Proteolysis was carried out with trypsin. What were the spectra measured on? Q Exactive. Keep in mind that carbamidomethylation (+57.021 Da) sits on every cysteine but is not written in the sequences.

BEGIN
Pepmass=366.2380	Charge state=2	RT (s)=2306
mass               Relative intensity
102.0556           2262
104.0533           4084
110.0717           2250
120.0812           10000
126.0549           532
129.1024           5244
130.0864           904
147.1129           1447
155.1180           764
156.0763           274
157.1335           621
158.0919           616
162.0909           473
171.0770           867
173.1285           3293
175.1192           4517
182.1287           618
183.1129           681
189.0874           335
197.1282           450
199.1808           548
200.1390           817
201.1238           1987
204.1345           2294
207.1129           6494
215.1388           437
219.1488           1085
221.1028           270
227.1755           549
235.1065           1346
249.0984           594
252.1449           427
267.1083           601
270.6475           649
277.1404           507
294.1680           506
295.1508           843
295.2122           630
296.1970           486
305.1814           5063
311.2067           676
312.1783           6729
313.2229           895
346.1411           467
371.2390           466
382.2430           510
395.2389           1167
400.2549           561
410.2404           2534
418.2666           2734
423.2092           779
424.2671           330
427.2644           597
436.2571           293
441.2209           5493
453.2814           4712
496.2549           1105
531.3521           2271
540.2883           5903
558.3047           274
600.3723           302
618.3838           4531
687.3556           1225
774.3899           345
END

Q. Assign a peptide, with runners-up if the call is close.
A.
- LSILTGK, 0.98

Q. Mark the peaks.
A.
147.1129	y_1
204.1345	y_2
305.1814	y_3
418.2666	y_4
531.3521	y_5
618.3838	y_6
201.1238	b_2
129.1024	y_1-H2O
130.0864	y_1-NH3
400.2549	y_4-H2O
600.3723	y_6-H2O
183.1129	b_2-H2O
296.1970	b_3-H2O
173.1285	a_2
Likely also present: KAINMESFVEHR (4+, m/z 365.94): y_1 175.1192, b_2 200.1390, y_2 312.1783, b_3 313.2229, b_4 427.2644, y_3 441.2209, y_4 540.2883, b_5 558.3047, y_5 687.3556, y_6 774.3899